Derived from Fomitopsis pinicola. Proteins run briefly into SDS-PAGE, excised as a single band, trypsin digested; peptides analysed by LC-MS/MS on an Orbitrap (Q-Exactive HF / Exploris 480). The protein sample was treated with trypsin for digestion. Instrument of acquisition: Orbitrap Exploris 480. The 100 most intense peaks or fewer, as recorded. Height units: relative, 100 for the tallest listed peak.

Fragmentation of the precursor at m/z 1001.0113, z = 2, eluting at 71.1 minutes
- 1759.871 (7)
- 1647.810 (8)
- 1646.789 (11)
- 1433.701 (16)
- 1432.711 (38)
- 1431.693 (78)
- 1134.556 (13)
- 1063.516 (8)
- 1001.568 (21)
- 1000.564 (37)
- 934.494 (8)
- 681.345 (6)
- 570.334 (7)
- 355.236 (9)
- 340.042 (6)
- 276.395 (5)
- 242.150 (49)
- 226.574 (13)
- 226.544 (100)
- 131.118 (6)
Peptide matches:
- IQLSQPEAAESLTTDLER (90%)
Mods: none
Calculated mass: 2000.0062 Da
Precursor error: +0.9 ppm
Intensity explained: 43%
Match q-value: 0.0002
Measured neutral mass: 2000.008 Da
Order not shown by the fragments: I1-Q2, S4-Q5, P6-A8, S11-R18
Matched peaks: 1431.693: y13 | 242.150: b2 | 1134.556: y10 | 1646.789: y15 | 355.236: b3 | 1063.516: y9 | 934.494: y8 | 570.334: b5 | 1759.871: y16